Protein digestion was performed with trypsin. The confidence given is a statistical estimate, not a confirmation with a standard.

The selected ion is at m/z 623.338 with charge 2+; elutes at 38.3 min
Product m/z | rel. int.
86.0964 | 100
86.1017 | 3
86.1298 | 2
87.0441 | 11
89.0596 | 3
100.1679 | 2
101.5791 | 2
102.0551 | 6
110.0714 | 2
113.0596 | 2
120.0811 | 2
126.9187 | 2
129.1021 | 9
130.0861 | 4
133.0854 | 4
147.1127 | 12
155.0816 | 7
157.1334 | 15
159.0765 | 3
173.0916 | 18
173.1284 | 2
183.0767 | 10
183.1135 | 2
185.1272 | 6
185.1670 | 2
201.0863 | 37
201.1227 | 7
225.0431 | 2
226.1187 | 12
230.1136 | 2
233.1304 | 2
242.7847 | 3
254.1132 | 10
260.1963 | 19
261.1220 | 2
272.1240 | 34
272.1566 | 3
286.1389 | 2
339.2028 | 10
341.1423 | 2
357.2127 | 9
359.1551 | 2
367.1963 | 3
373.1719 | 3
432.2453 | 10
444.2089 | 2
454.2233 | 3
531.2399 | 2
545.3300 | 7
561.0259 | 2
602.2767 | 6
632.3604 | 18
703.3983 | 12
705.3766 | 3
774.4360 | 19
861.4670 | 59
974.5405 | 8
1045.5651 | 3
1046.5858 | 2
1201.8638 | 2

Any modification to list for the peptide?
The answer is no.

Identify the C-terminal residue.
K (lysine).

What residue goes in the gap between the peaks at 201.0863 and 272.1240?
The gap amounts to 71.0377; the matching residue is alanine (A) at residue mass 71.0371.

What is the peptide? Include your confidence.
EAAISAASLGDIK
ID confidence: 0.99

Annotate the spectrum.
m/z 86.0964: immonium L/I
m/z 102.0551: a1+
m/z 129.1021: y1-H2O+
m/z 130.0861: y1-NH3+
m/z 147.1127: y1+
m/z 157.1334: int. AI-CO
m/z 159.0765: int. SA
m/z 173.0916: a2+
m/z 173.1284: int. IS-CO
m/z 183.0767: b2-H2O+
m/z 183.1135: int. IS-H2O
m/z 185.1272: int. AI
m/z 201.0863: b2+
m/z 201.1227: int. IS
m/z 230.1136: int. SAA
m/z 254.1132: b3-H2O+
m/z 260.1963: y2+
m/z 272.1240: b3+
m/z 286.1389: int. LGD
m/z 357.2127: y3-H2O+
m/z 367.1963: b4-H2O+
m/z 373.1719: int. SLGD
m/z 432.2453: y4+
m/z 545.3300: y5+
m/z 632.3604: y6+
m/z 703.3983: y7+
m/z 774.4360: y8+
m/z 861.4670: y9+

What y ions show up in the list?
y1, y2, y4, y5, y6, y7, y8 and y9.